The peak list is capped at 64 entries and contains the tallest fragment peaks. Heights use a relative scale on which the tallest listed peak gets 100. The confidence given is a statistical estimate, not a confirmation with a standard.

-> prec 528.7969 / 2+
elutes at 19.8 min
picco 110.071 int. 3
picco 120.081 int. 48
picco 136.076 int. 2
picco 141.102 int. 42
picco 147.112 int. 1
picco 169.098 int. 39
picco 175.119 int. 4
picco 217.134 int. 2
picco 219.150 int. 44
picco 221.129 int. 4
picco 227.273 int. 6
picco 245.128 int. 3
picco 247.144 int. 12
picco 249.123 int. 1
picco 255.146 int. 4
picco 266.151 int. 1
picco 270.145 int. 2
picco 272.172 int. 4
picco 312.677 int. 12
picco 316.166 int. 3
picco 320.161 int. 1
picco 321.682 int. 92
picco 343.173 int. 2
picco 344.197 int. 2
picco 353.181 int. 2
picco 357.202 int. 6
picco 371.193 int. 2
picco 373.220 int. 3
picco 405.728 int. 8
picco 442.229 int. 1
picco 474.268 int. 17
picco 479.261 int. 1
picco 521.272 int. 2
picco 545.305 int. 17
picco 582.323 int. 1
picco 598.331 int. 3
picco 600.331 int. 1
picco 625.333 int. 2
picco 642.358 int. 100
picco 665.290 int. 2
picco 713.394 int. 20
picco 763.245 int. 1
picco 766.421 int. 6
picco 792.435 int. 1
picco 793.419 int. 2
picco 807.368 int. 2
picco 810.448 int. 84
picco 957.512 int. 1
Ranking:
* VFPAPATTPR (confidence 0.99)
Formula: C49H77N13O13
Theoretical neutral mass: 1055.5764 Da
Matched intensity: 93%
Bonds covered: 9 of 9
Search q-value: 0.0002
Measured neutral mass: 1055.579 Da
Specificity: one end was not made by the enzyme
Residues whose order the peaks leave open: none
Assigned peaks: y1 at 175.119 | y2 at 272.172 | y3 at 373.220 | y4 at 474.268 | y5 at 545.305 | y6 at 642.358 | y6++ at 321.682 | y7 at 713.394 | y7++ at 357.202 | y8 at 810.448 | y8++ at 405.728 | y9 at 957.512 | y9++ at 479.261 | b2 at 247.144 | b3 at 344.197 | y2-NH3 at 255.146 | y6-NH3 at 625.333 | y6-H2O++ at 312.677 | y8-H2O at 792.435 | y8-NH3 at 793.419 | a2 at 219.150 | internal-PA-CO at 141.102 | internal-PA at 169.098 | internal-FP-CO at 217.134 | internal-FP at 245.128 | internal-PAP at 266.151 | internal-PAT at 270.145 | internal-FPA at 316.166 | internal-PATT at 371.193 | immonium F at 120.081

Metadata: Protease: trypsin. Fragmentation was carried out by HCD.